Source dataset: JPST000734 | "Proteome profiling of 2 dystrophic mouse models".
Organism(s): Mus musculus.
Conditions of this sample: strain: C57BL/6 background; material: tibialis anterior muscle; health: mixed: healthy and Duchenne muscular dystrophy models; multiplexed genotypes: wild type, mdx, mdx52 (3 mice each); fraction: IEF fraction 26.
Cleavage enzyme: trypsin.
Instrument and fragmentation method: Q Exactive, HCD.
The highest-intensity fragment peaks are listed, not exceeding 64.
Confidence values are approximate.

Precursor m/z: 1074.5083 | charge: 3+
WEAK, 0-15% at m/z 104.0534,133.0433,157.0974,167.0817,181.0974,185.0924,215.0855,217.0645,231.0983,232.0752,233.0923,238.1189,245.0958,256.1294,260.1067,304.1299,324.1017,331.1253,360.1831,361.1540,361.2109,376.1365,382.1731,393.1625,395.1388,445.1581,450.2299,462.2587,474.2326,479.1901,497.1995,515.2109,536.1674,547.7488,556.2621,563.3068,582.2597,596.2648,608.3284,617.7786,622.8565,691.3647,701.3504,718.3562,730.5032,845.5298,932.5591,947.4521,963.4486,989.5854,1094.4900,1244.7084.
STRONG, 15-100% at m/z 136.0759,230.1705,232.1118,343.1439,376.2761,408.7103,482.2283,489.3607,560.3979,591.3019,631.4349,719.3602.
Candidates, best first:
* [TMT6plex]-MTEQPM[Oxidation]MC[Carbamidomethyl]AYC[Carbamidomethyl]VTEPSAGSDVAAIK[TMT6plex], about even, 55%
* [TMT6plex]-MTEQPMM[Oxidation]C[Carbamidomethyl]AYC[Carbamidomethyl]VTEPSAGSDVAAIK[TMT6plex], about even, 40%
The doubt is over which residue is modified.
Protein: Medium-chain specific acyl-CoA dehydrogenase, mitochondrial (Acadm, P45952)
Location: 149-173
Taxon: Mus musculus
Annotation (top candidate): b4+ = 719.3602; y1+ = 376.2761; y4+ = 631.4349; y2+ = 489.3607; y3+ = 560.3979; b3+ = 591.3019; whole tag = 230.1705; internal-C[Carbamidomethyl]VT-H2O = 343.1439; immonium Y = 136.0759; internal-C[Carbamidomethyl]V-CO = 232.1118; y11+ = 1244.7084; internal-PM[Oxidation] = 245.0958; y5+ = 730.5032; immonium C(cam) = 133.0433; internal-PS-H2O = 167.0817; internal-PM[Oxidation]M = 376.1365; a4+ = 691.3647; y8+ = 989.5854; internal-YC[Carbamidomethyl] = 324.1017; internal-PSAGSD = 515.2109; internal-PSA-H2O = 238.1189; internal-C[Carbamidomethyl]V = 260.1067; y11++ = 622.8565; b1+ = 361.2109; y6+ = 845.5298; internal-PS = 185.0924; b6+ = 963.4486; b2+ = 462.2587; b7+ = 1094.4900; internal-C[Carbamidomethyl]A = 232.0752; internal-PS-CO = 157.0974; internal-C[Carbamidomethyl]AY = 395.1388; b4-H2O+ = 701.3504; y7+ = 932.5591; internal-C[Carbamidomethyl]VT = 361.1540; internal-PSA = 256.1294; a3+ = 563.3068; internal-PM[Oxidation]MC[Carbamidomethyl] = 536.1674; internal-TE = 231.0983; internal-AGSD = 331.1253; immonium M = 104.0534